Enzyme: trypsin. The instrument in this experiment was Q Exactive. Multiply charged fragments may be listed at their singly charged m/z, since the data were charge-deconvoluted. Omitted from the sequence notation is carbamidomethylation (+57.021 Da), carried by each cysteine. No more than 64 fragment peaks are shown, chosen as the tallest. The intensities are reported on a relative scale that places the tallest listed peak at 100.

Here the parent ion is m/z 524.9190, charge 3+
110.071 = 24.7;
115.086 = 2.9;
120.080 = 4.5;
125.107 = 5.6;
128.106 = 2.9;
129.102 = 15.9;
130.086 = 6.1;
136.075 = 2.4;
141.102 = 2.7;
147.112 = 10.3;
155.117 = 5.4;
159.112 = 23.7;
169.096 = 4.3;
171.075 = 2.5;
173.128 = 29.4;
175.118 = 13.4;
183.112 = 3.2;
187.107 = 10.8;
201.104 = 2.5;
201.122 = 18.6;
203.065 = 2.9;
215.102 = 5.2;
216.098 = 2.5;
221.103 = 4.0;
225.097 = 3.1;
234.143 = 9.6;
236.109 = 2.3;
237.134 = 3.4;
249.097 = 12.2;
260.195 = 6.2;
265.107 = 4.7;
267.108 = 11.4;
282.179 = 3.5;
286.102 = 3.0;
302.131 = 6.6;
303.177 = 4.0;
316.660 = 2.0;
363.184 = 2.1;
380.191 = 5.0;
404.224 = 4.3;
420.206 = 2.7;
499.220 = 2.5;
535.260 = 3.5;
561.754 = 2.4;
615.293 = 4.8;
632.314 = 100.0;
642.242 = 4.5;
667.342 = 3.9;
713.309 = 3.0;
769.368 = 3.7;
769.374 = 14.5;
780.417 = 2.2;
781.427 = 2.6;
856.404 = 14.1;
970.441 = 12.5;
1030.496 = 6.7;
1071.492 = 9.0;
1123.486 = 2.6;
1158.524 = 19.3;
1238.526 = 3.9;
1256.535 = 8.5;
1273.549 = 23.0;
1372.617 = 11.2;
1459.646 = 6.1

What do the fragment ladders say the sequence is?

Precursor m/z 524.9190 at 3+ works out to 1571.735 Da neutral mass.

Reading from the C-terminal end, the y series starts at water plus a proton (19.018):
y1 175.118: +156.100 = R
y2 303.177: +128.059 = Q
y3 404.224: +101.047 = T
y4 535.260: +131.036 = M
y5 632.314: +97.054 = P
y6 769.374: +137.060 = H
y7 856.404: +87.030 = S
y8 970.441: +114.037 = N
y9 1071.492: +101.051 = T
y10 1158.524: +87.032 = S
y11 1273.549: +115.025 = D
y12 1372.617: +99.068 = V
y13 1459.646: +87.029 = S
The whole peptide (MH+) lies 113.10 above the last y ion, matching L/I

Record: peptide LSVDSTNSHPMTQR, matched; mass 1571.736 Da, calculated. The mass differences alone cannot distinguish L from I.

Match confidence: 99%
Peak annotations: 110.071 Imm-H, 159.112 internal SV-CO, 169.096 internal SV-H2O, 173.128 a2, 175.118 y1, 183.112 b2-H2O, 187.107 internal SV, 201.122 b2, 203.065 internal DS, 215.102 internal VD, 216.098 internal TN, 225.097 internal SH, 282.179 b3-H2O, 302.131 internal SVD, 303.177 y2, 316.660 y5²⁺, 404.224 y3, 535.260 y4, 615.293 y5-NH3, 632.314 y5, 769.374 y6, 856.404 y7, 970.441 y8, 1071.492 y9, 1158.524 y10, 1273.549 y11, 1372.617 y12, 1459.646 y13